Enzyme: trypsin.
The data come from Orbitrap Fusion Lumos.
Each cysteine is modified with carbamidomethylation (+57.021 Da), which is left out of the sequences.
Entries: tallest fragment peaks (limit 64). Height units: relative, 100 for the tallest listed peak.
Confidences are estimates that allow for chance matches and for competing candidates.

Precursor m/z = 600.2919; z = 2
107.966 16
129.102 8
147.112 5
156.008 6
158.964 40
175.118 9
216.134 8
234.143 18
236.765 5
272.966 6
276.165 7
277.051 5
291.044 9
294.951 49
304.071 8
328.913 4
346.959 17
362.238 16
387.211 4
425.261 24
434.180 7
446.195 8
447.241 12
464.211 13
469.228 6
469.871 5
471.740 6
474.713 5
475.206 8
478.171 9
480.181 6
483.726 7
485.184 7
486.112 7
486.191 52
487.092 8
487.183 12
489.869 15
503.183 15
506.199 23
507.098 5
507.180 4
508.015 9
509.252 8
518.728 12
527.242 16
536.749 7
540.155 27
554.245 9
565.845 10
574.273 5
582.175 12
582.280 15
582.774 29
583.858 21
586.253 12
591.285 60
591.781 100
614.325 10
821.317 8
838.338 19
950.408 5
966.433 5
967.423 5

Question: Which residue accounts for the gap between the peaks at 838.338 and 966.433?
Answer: gap=128.095; residue=lysine (K); residue mass=128.095

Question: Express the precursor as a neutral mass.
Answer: 1198.569 Da, the result of (m/z minus 1.00728) times 2.

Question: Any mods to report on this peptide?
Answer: No.

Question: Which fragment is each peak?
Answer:
591.78: precursor-NH3++
591.29: precursor-H2O++
838.34: b7+
234.14: y2+
527.24: b9++
362.24: y3+
518.73: b9-NH3++
586.25: b5+
614.33: y5+
216.13: y2-H2O+
475.21: b8-NH3++
129.10: y1-H2O+
821.32: b7-NH3+
483.73: b8++
471.74: y8++
147.11: y1+
966.43: b8+
474.71: b8-H2O++

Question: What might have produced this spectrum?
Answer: QEGRDHDKSK 95%

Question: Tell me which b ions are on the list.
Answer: b5, b7, b8 and b9.

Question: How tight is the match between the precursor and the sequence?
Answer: From the calculated m/z, 600.2918, an error of +0.2 ppm follows.

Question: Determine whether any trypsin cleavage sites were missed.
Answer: Cleavage did not occur after R4 and K8; the total is 2.

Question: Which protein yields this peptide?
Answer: Semenogelin-2 (SEMG2, Q02383), residues 111 to 120; it is shared, with other genes numbering 1.